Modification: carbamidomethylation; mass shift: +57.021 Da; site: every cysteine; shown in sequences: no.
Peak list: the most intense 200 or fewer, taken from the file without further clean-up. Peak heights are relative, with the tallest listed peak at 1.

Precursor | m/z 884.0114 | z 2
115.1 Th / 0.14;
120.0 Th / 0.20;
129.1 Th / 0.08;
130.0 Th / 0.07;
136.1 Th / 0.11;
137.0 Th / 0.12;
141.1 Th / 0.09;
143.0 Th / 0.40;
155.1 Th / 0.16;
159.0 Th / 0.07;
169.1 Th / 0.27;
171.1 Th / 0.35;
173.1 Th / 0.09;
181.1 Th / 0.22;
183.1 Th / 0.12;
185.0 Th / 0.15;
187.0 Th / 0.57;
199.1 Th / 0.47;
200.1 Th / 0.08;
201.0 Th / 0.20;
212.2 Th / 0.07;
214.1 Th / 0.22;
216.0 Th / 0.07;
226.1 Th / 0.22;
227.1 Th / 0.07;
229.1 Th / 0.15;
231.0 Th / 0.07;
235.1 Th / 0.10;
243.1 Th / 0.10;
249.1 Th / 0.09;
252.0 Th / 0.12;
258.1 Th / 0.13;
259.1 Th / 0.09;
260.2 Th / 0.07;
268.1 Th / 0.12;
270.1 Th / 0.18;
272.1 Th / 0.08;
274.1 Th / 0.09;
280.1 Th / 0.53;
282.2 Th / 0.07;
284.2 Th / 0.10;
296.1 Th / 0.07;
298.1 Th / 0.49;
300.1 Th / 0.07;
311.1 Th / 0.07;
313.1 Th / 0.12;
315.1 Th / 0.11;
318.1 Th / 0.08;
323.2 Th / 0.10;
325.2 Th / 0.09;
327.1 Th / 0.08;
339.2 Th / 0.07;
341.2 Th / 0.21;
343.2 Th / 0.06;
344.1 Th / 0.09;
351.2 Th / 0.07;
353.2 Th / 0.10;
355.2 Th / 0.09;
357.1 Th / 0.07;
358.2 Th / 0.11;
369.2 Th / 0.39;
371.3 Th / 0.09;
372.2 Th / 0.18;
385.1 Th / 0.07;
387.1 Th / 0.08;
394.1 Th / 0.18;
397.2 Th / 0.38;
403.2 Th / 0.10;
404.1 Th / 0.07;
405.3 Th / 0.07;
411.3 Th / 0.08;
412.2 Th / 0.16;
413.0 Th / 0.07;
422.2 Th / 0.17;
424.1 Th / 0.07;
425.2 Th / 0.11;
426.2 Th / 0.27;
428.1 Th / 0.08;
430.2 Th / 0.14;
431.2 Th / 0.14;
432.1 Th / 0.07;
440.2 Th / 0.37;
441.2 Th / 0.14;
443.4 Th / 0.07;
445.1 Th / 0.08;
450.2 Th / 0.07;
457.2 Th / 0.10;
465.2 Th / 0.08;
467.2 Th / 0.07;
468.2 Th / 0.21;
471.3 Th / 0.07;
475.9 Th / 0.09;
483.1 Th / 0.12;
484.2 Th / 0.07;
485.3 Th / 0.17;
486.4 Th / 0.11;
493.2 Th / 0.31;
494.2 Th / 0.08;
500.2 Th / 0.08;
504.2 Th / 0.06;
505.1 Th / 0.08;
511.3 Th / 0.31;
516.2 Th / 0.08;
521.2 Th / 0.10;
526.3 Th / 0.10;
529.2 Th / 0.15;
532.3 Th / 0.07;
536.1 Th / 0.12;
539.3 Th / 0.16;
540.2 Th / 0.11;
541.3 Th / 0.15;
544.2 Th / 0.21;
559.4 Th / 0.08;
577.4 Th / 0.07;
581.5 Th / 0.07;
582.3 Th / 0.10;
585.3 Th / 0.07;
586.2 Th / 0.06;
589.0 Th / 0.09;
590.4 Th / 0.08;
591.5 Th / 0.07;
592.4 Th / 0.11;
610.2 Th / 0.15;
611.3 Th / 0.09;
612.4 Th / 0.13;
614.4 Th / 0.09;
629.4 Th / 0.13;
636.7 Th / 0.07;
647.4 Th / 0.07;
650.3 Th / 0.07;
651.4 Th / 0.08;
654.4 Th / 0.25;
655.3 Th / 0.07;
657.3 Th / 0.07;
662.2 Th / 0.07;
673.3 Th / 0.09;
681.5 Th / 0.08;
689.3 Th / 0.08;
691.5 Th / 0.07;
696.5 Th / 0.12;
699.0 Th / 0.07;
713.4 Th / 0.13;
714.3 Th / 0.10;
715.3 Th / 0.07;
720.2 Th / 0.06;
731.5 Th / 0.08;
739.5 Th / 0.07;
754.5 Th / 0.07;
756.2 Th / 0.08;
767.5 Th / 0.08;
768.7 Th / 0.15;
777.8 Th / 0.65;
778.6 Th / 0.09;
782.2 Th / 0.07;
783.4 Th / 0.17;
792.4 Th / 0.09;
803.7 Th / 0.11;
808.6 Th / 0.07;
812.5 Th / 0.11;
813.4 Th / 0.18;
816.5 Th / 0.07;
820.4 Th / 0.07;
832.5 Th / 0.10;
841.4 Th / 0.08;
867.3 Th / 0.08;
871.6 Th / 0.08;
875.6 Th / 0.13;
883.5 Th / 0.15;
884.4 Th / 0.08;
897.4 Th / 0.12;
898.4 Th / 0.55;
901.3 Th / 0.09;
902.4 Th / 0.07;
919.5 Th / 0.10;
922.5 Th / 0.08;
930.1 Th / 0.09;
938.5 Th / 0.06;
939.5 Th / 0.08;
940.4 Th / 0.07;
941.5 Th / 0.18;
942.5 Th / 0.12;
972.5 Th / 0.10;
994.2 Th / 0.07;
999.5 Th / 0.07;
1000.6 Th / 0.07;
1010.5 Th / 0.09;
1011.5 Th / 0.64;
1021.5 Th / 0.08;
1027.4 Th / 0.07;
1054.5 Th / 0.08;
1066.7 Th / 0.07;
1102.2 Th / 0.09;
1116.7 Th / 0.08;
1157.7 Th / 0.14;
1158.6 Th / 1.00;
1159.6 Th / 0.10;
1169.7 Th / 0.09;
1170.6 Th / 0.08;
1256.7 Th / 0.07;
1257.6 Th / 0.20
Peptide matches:
  IGSNLLDLEVVQFAIK(+8) (prob. 0.90)
Theoretical neutral mass: 1766.0069 Da
Matched intensity: 11%
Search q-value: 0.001
Source protein: SWI5-dependent HO expression protein 2 (SHE2, P36068)
Residues: 164-179
Taxon: Saccharomyces cerevisiae
Matched peaks: immonium F (120.0), a2 (143.0), y1 (155.1), b2 (171.1), b3 (258.1), y2 (268.1), y3 (339.2), b4-NH3 (355.2), b4 (372.2), b5-H2O (467.2), b5-NH3 (468.2), b5 (485.3), y5 (614.4), b7 or y6 (713.4), y7 (812.5), b9-NH3 (938.5), y8 (941.5), y8 M+1 (942.5), y10 (1169.7), y10 M+1 (1170.6)

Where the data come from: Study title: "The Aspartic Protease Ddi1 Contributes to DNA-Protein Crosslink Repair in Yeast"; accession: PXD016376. The sample material stems from Saccharomyces cerevisiae. Chromatin pellets in 8 M urea, reduced/alkylated, Benzonase plus LysC then trypsin digestion, C18 desalting; 50 cm C18 nano-LC (nLC1000) on Orbitrap Fusion, HCD/EThcD fragmentation, ion-trap MS/MS, SILAC quantification. The sample: material: chromatin fraction. Proteins were cut into peptides with trypsin. Acquisition details: instrument Orbitrap Fusion, fragmentation HCD. Fragment masses are of low resolution, good to about 0.5 m/z.